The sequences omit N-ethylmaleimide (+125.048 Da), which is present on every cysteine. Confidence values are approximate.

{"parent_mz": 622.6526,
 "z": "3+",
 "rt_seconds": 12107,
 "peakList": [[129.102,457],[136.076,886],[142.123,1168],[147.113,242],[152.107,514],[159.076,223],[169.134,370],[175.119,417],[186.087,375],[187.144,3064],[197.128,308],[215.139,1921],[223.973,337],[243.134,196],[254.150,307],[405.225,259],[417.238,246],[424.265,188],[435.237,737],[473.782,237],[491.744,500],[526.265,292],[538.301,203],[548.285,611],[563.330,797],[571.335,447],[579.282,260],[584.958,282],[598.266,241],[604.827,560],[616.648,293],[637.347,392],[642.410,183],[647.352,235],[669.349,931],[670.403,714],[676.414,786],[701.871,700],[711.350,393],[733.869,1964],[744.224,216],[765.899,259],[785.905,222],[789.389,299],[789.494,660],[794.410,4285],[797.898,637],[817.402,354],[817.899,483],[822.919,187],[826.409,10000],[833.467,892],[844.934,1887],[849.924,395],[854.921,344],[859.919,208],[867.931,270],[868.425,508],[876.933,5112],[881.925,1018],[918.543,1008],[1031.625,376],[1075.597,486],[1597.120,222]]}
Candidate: LTGQEELIRDLEM[+15.9949]FR
Posterior probability: 0.99
PTMs: oxidation on M13
Monoisotopic mass: 1864.9353 Da
Precursor mass error: +0.4 ppm
Protein match: Probable ubiquitin carboxyl-terminal hydrolase FAF (faf, P55824)
Residues: 394-408
Taxon: Drosophila melanogaster
Neutral mass: 1864.936 Da
Order not fixed by the main ion series: R9-D10, E12-F14
Matched peaks: 159.08 (internal TG); 175.12 (y1); 186.09 (internal GQ); 187.14 (a2); 197.13 (b2-H2O); 215.14 (b2); 243.13 (internal EL); 254.15 (b3-H2O); 405.23 (y3-CH4SO); 491.74 (y7^2); 548.29 (y8^2); 584.96 (y14^3); 598.27 (y4); 604.83 (y9^2); 616.65 (precursor-H2O^3); 637.35 (y10-CH4SO^2); 647.35 (y5-CH4SO); 669.35 (y10^2); 701.87 (y11-CH4SO^2); 711.35 (y5); 733.87 (y11^2); 765.90 (y12-CH4SO^2); 789.39 (y12-NH3^2); 794.41 (y13-CH4SO^2); 797.90 (y12^2); 817.40 (y13-H2O^2); 817.90 (y13-NH3^2); 826.41 (y13^2); 844.93 (y14-CH4SO^2); 867.93 (y14-H2O^2); 868.43 (y14-NH3^2); 876.93 (y14^2)
Likely interfering peptide: RPAVFVYLELLKPYR/3 at m/z 622.03, with 424.27 (b4); 435.24 (y3); 563.33 (y4); 571.34 (b5); 670.40 (b6); 676.41 (y5); 789.49 (y6); 833.47 (b7); 918.54 (y7); 1031.63 (y8); 1075.60 (b9)

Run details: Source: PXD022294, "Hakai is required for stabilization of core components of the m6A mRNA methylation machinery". Organism: Drosophila melanogaster. The sample: strain: S2R+; material: cells; genotype: control knockdown (lacZ dsRNA). The sample was digested using trypsin. Instrument = Q Exactive Plus; fragmentation = HCD.